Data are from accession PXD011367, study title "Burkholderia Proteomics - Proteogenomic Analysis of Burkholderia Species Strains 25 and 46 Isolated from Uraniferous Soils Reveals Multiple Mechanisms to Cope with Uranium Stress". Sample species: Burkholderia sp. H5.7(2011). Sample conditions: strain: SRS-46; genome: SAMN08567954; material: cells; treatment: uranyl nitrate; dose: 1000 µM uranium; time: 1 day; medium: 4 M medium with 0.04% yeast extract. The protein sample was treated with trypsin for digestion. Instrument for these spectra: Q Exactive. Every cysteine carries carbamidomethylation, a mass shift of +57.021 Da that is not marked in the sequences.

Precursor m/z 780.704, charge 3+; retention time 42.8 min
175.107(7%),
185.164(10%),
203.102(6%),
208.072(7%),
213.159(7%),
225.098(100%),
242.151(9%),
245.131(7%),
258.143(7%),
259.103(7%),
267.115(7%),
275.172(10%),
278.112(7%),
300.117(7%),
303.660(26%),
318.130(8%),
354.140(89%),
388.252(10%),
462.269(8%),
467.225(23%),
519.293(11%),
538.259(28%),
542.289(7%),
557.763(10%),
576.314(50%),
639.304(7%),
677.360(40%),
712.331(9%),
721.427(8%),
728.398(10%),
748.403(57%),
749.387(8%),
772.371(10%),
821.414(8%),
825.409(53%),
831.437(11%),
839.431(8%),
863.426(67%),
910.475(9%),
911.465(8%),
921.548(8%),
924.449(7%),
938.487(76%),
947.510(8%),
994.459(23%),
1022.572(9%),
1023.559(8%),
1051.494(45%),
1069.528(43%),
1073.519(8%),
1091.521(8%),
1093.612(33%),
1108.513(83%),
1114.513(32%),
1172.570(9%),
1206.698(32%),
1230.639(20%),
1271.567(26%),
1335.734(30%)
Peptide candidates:
- IKGENPDAIMYGGMDATGGPFAK (firm)
Modified residues: none
Elemental formula: C102H158N26O33S2
Theoretical neutral mass: 2339.0926 Da
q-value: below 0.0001
Order not fixed by the main ion series: I1-N5, P6-A8, P20-K23
Labelled peaks: {"245.13": "IM internal", "278.11": "YGG internal", "462.27": "y4+", "519.29": "y5+", "542.29": "b5+", "576.31": "y6+", "677.36": "y7+", "748.40": "y8+", "825.41": "b8+", "863.43": "y9+", "938.49": "b9+", "994.46": "y10+", "1051.49": "y11+", "1069.53": "b10+", "1108.51": "y12+", "1271.57": "y13+"}